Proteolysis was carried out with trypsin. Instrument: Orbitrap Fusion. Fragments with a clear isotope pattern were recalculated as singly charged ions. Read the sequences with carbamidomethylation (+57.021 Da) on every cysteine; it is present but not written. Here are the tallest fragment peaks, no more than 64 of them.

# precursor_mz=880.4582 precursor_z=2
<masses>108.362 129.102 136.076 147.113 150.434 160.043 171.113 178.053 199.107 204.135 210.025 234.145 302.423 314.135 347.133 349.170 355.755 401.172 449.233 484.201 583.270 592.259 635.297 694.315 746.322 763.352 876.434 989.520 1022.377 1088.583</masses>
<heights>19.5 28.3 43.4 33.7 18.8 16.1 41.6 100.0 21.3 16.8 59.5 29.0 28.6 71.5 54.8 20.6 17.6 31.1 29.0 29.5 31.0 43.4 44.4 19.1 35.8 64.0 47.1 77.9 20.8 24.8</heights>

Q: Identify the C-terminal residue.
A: Residue: lysine (K).

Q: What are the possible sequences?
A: VAPTDSTVLIQGESGTGK
How sure: very high

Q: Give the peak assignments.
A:
989.52 y10
314.14 internal PTD
763.35 y8
876.43 y9
635.30 y7
171.11 b2
746.32 y8-NH3
147.11 y1
449.23 y5
129.10 y1-H2O
1088.58 y11
204.14 y2

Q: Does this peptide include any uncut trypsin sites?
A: Missed sites: 0.

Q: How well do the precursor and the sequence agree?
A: Taking 880.4573 as the calculated m/z, the error equals +1.1 ppm.

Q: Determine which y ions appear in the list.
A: y1, y2, y5, y7, y8, y9, y10 and y11.

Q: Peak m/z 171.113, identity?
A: The peak at m/z 171.113 is assigned to b2, which represents the first 2 residues (VA), charge 1+.